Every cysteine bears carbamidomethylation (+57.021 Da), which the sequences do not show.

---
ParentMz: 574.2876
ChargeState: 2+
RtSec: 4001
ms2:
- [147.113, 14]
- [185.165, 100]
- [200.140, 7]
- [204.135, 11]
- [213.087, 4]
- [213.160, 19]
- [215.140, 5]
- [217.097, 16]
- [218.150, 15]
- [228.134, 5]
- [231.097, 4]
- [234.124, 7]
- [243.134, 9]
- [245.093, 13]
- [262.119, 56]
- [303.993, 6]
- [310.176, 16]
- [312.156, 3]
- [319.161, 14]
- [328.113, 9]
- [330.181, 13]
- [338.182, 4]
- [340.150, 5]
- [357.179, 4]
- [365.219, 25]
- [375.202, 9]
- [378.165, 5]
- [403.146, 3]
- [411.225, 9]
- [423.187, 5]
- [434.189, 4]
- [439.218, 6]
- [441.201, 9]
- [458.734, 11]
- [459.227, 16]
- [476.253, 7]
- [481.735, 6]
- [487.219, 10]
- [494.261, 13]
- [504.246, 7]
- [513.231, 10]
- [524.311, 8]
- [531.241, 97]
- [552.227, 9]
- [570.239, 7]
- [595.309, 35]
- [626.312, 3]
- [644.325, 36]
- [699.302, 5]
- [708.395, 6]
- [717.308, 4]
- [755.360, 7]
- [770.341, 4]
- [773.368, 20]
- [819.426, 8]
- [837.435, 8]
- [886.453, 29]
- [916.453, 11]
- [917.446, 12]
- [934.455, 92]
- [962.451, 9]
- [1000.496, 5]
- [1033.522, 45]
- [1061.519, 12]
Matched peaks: 147.113 -> y1, 204.135 -> y2, 234.124 -> a2, 245.093 -> b2-NH3, 262.119 -> b2, 319.161 -> y3, 328.113 -> internal-PDD, 357.179 -> internal-NLE, 375.202 -> b3, 434.189 -> y4, 441.201 -> internal-IPDD, 476.253 -> a4, 487.219 -> b4-NH3, 504.246 -> b4, 513.231 -> y5-H2O, 531.241 -> y5, 626.312 -> y6-H2O, 644.325 -> y6, 755.360 -> y7-H2O, 773.368 -> y7, 886.453 -> y8, 1000.496 -> y9
ID: FNLEIPDDGK
Match probability: 0.99
PTMs: none
Chemical formula: C51H78N12O18
Precursor error: +4.3 ppm
Share of listed intensity explained: 38%
Bond coverage: 9 of 9
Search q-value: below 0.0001
Observed mass: 1146.561 Da
Residues the ladder does not order: none

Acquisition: Origin (species): Bos taurus. Sample details: material: testes parenchyma. Proteins were cut into peptides with trypsin. Fragmentation was carried out by HCD, with Q Exactive as the instrument.